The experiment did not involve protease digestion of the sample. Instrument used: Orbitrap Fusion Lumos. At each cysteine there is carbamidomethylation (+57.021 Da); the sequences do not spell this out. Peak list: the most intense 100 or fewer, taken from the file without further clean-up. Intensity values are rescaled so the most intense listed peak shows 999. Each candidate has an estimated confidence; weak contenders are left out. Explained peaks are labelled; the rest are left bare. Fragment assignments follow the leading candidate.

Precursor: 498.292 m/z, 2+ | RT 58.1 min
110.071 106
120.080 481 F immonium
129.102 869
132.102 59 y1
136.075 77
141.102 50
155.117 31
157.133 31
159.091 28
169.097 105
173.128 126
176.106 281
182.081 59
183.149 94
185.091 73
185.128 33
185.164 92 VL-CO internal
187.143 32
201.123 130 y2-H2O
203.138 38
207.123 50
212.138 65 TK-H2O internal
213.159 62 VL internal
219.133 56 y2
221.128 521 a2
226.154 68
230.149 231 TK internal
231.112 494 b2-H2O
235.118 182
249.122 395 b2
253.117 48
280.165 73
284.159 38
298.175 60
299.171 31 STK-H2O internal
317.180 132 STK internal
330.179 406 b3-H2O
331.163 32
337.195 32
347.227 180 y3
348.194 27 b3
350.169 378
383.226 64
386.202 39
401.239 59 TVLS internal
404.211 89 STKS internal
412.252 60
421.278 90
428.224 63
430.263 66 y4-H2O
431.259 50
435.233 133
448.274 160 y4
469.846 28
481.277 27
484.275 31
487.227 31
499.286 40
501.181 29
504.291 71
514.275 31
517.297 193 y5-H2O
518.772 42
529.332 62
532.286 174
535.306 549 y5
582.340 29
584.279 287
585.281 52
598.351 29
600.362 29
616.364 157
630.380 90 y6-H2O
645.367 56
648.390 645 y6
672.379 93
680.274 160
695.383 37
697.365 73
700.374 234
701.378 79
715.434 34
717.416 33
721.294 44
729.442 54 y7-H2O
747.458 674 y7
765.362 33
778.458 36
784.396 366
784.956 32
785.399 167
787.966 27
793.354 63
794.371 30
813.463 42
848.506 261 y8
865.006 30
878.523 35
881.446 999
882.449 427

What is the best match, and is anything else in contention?
FTVLSTKSL
Confidence: 0.99
Likely interfering peptide: LPSLPHPAY/2 at m/z 497.77, with 182.081 = y1 | 253.117 = y2 | 298.175 = b3 | 350.169 = y3 | 487.227 = y4 | 584.279 = y5 | 645.367 = b6 | 697.365 = y6 | 784.396 = y7 | 813.463 = b8 | 881.446 = y8